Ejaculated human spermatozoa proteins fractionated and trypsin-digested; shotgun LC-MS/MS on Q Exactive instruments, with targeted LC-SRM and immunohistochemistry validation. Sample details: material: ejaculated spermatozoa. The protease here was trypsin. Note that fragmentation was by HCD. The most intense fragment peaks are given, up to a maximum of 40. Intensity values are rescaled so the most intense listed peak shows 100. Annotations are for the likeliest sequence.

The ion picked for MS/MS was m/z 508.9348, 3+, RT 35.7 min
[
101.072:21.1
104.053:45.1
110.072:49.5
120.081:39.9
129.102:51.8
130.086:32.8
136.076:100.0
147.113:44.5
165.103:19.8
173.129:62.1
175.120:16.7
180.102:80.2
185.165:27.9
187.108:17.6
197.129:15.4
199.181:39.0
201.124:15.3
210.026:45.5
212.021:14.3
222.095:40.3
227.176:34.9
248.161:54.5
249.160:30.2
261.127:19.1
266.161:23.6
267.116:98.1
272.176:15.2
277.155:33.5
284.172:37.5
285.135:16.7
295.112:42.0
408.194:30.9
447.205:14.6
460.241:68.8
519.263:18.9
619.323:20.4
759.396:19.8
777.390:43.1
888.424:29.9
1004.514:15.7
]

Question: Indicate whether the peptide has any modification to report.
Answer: No reportable modification.

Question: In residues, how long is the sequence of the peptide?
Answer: Its length is 13 residues.

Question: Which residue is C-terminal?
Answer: The residue is lysine (K).

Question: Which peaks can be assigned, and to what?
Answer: y1+ at 147.113 | y2+ at 284.172 | y5+ at 619.323 | y7+ at 777.390 | y9+ at 1004.514 | b2+ at 295.112 | b3+ at 408.194 | y1-H2O+ at 129.102 | y1-NH3+ at 130.086 | y2-H2O+ at 266.161 | y8-NH3+ at 888.424 | a2+ at 267.116 | int. LL-CO at 199.181 | int. LL at 227.176 | int. YL-CO at 249.160 | int. YL at 277.155 | int. FH at 285.135 | imm. Q at 101.072 | imm. M at 104.053 | imm. H at 110.072 | imm. F at 120.081 | imm. Y at 136.076

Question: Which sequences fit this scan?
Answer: MYLLVQGTSTFHK 99%

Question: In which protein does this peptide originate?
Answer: Arrestin domain-containing protein 5 (ARRDC5, A6NEK1), residues 150 to 162.

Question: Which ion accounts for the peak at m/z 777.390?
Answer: Ion: y7+. m/z: 777.390. Corresponds to the last 7 residues (GTSTFHK), charge 1+.